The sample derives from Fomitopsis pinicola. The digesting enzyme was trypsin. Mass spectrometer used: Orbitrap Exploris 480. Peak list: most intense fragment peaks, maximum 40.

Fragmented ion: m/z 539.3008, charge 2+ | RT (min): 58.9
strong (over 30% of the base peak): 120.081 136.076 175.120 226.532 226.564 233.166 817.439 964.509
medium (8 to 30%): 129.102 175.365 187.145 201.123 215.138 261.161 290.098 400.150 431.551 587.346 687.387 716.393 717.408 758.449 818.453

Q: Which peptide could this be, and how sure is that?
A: IFTEEGLLR (strong); alternatively IFTEEGILR (very weak)
I/L variants: identical fragment masses.

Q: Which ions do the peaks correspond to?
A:
- 175.12: y1 +R
- 587.35: y5
- 716.39: y6 +E
- 817.44: y7 +T
- 964.51: y8 +F
- 261.16: b2 +IF
- 233.17: a2
- 120.08: F immonium

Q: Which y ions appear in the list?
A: y1, y5, y6, y7 and y8.

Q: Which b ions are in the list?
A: b2.

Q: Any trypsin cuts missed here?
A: Count: 0.

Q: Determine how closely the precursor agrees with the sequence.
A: Taking 539.3006 as the calculated m/z, the error equals +0.4 ppm.